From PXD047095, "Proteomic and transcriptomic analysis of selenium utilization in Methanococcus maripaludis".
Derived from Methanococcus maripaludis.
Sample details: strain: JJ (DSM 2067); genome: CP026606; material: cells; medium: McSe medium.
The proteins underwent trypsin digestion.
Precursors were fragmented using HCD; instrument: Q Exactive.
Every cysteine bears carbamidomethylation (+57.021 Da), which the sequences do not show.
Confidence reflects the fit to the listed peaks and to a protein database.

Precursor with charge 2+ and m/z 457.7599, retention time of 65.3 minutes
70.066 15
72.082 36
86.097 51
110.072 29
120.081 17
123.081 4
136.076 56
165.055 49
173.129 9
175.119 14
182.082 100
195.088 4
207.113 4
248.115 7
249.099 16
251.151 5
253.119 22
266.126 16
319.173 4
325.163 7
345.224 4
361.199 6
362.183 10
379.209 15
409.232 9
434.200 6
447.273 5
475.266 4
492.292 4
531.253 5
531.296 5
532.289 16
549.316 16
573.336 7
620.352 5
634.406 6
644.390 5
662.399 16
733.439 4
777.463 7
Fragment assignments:
* 182.082 = y1 +Y
* 253.119 = y2 +A
* 266.126 = b2 +QH
* 379.209 = b3 +L
* 492.292 = b4 +L
* 549.316 = b5 +G
* 662.399 = b6 +L
* 733.439 = b7 +A
* 248.115 = b2-H2O
* 249.099 = b2-NH3
* 361.199 = b3-H2O
* 362.183 = b3-NH3
* 475.266 = b4-NH3
* 532.289 = b5-NH3
* 644.390 = b6-H2O
* 634.406 = a6
* 251.151 = int HL
* 86.097 = immonium L/I
* 110.072 = immonium H
* 136.076 = immonium Y
ID: QHLLGLAY
How sure: 0.99
Modified residues: none
Theoretical neutral mass: 913.5022 Da
Precursor mass error: +3.4 ppm
Backbone bonds with an ion: 6 of 7
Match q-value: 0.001
Order not fixed by the main ion series: Q1-H2